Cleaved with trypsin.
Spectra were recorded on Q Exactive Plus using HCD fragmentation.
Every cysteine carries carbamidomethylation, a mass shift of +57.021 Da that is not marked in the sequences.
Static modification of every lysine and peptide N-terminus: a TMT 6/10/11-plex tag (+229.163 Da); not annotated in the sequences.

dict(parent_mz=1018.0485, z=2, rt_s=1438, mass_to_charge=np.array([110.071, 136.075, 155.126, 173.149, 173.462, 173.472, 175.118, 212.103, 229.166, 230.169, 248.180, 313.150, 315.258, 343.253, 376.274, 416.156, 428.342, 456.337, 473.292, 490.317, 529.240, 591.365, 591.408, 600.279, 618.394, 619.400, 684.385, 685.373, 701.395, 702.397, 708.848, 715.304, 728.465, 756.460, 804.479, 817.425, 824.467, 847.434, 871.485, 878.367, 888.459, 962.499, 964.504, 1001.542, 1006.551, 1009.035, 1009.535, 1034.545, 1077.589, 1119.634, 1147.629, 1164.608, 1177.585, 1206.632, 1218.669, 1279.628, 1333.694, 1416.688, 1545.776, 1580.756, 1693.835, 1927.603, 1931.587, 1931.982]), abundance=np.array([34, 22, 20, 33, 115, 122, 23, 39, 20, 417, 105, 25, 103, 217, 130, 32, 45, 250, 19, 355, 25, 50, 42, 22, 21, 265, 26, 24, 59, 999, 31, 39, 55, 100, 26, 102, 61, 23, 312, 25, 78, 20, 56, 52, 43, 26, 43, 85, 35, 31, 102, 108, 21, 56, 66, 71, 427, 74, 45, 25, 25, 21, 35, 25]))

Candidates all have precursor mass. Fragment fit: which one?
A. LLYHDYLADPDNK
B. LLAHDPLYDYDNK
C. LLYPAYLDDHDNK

A, sequence LLYHDYLADPDNK.

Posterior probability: 0.99
Annotated peaks:
- 376.274: y1
- 490.317: y2
- 702.397: y4
- 817.425: y5
- 888.459: y6
- 1001.542: y7
- 1164.608: y8
- 1279.628: y9
- 1416.688: y10
- 708.848: y10 2+
- 343.253: b1
- 456.337: b2
- 619.400: b3
- 756.460: b4
- 871.485: b5
- 1034.545: b6
- 1147.629: b7
- 1218.669: b8
- 1333.694: b9
- 1545.776: b11
- 473.292: y2-NH3
- 684.385: y4-H2O
- 685.373: y4-NH3
- 315.258: a1
- 428.342: a2
- 591.408: a3
- 728.465: a4
- 1006.551: a6
- 1119.634: a7
- 1009.035: parent-H2O 2+
- 1009.535: parent-NH3 2+
- 416.156: int(YHD)
- 529.240: int(LYHD)
- 110.071: imm. H
- 136.075: imm. Y
- 230.169: cleaved tag